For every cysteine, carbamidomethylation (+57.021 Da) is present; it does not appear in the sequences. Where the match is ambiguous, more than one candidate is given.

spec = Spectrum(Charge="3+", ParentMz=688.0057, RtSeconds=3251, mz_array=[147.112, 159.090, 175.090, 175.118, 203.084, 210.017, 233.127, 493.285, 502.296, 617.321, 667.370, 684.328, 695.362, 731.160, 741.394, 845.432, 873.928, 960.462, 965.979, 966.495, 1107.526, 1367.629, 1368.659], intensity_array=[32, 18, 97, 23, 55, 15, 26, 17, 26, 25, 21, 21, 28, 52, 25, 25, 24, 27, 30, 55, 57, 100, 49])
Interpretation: MALK[GG]HPYFDDLDNQIK 99%
Monoisotopic mass: 2060.9990 Da | Matched intensity: 69% | Backbone bonds with an ion: 10 of 15 | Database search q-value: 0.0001 | Order taken from the database: K4-H5, P6-Y7, D10-L11, N13-I15
Fragment ions:
- y(1), 147.112
- a(2), 175.090
- b(2), 203.084
- LK[GG]H internal, 493.285
- y(4), 502.296
- y(5), 617.321
- a(5), 667.370
- y(11)(2+), 684.328
- b(5), 695.362
- y(7), 845.432
- y(13)(2+), 873.928
- y(8), 960.462
- y(15)(2+), 965.979
- y(9), 1107.526
- y(11), 1367.629

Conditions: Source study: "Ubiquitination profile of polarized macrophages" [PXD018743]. The origin of the sample is Mus musculus. Sample details: material: macrophages; treatment: lipopolysaccharide; extract: K-ε-GG ubiquitin remnant peptide enrichment. The proteins were cleaved with trypsin. Measured on Q Exactive (HCD).